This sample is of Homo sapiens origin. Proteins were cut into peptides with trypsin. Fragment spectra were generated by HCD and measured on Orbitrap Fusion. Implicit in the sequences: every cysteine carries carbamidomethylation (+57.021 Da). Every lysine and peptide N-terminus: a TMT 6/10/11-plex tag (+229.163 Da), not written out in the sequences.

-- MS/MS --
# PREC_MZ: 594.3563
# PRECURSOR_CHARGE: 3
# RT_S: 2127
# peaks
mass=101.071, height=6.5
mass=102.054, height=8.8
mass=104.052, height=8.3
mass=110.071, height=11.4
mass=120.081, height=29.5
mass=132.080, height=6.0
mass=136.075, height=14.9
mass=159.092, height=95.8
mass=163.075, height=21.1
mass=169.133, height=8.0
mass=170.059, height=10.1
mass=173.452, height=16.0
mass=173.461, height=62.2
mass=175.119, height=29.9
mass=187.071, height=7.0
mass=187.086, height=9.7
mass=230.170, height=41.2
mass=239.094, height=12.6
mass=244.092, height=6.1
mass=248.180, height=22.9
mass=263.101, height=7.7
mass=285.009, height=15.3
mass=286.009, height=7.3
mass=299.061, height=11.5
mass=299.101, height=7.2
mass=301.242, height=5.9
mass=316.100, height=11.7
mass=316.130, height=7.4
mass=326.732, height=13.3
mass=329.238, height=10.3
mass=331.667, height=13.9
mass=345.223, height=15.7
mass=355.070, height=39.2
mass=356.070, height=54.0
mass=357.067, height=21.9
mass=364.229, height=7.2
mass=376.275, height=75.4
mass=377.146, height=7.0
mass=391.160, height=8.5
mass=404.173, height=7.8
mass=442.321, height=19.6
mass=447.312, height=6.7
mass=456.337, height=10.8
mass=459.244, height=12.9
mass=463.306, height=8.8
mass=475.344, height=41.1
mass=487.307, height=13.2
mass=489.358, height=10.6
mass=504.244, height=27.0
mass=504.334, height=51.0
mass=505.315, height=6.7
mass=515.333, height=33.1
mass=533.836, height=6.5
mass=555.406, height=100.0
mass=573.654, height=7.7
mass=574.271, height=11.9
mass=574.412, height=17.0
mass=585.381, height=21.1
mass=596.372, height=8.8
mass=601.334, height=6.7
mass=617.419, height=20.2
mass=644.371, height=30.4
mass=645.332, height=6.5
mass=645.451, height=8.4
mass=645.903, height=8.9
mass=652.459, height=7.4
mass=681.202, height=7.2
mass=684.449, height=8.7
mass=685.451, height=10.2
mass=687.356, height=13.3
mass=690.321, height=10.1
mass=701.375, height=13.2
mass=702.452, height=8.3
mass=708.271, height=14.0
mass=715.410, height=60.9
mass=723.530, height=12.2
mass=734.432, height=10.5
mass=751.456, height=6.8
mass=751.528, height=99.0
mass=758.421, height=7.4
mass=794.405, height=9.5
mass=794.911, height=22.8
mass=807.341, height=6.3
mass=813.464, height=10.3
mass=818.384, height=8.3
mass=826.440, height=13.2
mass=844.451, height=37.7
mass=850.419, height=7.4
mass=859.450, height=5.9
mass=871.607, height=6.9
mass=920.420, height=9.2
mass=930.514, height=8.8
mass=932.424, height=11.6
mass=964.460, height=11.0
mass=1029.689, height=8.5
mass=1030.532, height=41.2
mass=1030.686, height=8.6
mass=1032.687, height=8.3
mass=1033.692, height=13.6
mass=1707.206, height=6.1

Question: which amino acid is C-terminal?
Arginine (R).

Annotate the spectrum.
y1 +R 175.119
y3 +GL 345.223
y5 +GL 515.333
y6 +E 644.371
y7 +A 715.410
y8 +E 844.451
y9 +W 1030.532
b1 +V 329.238
b2 +L 442.321
b3 +L 555.406
b4 +P 652.459
b5 +V 751.528
y8-H2O 826.440
a1 301.242
a5 723.530
immonium E 102.054
immonium W 159.092
tag ion 230.170

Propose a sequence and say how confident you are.
VLLPVWEAEGLGLR - 99%

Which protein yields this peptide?
E3 ubiquitin-protein ligase HECTD3 (HECTD3, Q5T447), residues 61 to 74.

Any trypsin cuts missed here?
None.

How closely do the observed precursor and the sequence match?
By calculation the m/z is 594.3556, which means an error of +1.2 ppm.

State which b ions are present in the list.
b1, b2, b3, b4 and b5.